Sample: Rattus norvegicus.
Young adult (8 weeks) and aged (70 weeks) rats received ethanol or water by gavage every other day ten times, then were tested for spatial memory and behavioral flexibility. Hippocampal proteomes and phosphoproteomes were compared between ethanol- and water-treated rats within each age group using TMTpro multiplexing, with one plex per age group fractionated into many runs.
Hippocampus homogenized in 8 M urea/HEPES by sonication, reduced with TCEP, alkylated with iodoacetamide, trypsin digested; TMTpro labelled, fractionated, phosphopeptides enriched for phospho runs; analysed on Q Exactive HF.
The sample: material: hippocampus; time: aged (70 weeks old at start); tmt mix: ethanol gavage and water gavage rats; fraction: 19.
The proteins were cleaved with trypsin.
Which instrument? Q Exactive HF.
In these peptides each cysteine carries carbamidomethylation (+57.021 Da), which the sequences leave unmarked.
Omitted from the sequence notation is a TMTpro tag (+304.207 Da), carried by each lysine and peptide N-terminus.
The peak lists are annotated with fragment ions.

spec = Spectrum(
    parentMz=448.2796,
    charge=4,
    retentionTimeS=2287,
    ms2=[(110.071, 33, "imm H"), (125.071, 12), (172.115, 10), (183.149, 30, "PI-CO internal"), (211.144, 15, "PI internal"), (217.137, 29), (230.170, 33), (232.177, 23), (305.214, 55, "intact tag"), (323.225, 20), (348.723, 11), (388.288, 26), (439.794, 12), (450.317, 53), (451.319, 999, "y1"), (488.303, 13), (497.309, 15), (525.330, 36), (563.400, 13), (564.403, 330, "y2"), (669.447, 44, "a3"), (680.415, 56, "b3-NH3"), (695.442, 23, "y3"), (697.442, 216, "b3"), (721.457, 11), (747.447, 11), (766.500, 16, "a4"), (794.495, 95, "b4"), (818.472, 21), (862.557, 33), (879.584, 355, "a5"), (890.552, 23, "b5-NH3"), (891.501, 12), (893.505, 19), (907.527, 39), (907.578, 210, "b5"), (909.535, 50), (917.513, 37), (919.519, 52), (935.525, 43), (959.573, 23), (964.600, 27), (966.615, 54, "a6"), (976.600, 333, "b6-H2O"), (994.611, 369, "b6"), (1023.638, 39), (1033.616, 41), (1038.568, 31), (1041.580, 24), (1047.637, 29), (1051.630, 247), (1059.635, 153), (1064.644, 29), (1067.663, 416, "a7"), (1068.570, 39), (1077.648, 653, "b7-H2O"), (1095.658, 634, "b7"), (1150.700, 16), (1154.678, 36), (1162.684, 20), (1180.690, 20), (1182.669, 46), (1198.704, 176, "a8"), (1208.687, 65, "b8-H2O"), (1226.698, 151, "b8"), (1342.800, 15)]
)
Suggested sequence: RVHPISTMIK
Estimated confidence: very strong, 99%
Molecular formula: C68[13C]14H142N18[15N]4O19S
Monoisotopic mass: 1789.0893 Da
Measured neutral mass: 1789.089 Da
Order not shown by the fragments: R1-H3